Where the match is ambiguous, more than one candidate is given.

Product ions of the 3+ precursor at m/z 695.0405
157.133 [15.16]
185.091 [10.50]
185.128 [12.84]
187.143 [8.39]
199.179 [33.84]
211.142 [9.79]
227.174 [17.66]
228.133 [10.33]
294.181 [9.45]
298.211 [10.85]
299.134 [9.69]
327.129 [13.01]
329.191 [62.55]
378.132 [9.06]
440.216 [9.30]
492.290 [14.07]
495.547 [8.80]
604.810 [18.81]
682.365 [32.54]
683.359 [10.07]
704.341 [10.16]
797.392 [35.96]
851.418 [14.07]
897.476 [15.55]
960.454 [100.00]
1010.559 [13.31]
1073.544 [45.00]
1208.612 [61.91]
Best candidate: ILALGGNSGNIIYDW[Trp->Kynurenin]FIGR
Match confidence: tentative
Other candidates: n/a
Observed mass: 2082.100 Da
Assignments: 157.133 -> internal LA-CO, 185.128 -> internal LA, 199.179 -> a2, 227.174 -> b2, 228.133 -> internal NI, 298.211 -> b3, 492.290 -> y4, 682.365 -> y5, 797.392 -> y6, 897.476 -> b10, 960.454 -> y7, 1010.559 -> b11, 1073.544 -> y8

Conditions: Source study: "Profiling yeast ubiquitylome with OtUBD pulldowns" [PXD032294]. The sample analysed here came from Saccharomyces cerevisiae. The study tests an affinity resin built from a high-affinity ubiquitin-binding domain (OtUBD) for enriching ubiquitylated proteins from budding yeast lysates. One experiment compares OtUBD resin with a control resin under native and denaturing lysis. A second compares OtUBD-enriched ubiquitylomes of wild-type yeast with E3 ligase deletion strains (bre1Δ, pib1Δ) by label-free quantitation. Recorded for this sample: material: whole cell lysate, affinity pulldown eluate; medium: YPD; time: mid-exponential phase. The peptides come from proteins digested with trypsin. Recorded on Q Exactive.